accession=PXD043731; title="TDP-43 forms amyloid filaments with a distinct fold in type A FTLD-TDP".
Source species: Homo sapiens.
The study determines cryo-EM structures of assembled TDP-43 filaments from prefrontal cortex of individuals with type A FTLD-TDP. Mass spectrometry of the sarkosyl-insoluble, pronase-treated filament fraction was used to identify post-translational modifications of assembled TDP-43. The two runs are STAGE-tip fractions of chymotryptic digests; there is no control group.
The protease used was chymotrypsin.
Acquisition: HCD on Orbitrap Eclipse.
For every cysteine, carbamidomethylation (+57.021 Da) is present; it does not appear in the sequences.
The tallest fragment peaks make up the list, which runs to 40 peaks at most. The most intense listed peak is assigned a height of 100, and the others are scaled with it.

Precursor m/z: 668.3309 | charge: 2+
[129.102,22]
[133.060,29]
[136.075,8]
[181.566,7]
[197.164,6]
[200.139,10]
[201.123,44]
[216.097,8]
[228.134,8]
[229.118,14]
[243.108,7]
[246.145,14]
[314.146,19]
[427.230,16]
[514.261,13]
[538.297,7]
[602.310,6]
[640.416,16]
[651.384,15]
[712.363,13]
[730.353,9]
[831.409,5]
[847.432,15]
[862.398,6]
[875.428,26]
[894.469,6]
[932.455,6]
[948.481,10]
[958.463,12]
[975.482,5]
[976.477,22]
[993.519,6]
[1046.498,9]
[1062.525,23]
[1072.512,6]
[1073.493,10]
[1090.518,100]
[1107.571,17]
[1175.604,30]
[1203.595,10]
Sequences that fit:
1) DIERPTYTNLN	firm
PTMs: none
Molecular formula: C57H90N16O21
Theoretical neutral mass: 1334.6466 Da
Precursor error: +0.5 ppm
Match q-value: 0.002
Termini: one end was not made by the enzyme
Peak assignments: y_1 133.060 | Imm-Y 136.075 | a_2 201.123 | TN internal 216.097 | y_2-H2O 228.134 | b_2 229.118 | y_2 246.145 | b_4 514.261 | b_10^2+ 602.310 | b_6 712.363 | a_7 847.432 | b_7 875.428 | a_8 948.481 | b_8-H2O 958.463 | b_8 976.477 | a_9 1062.525 | b_9-H2O 1072.512 | b_9-NH3 1073.493 | b_9 1090.518 | a_10 1175.604 | b_10 1203.595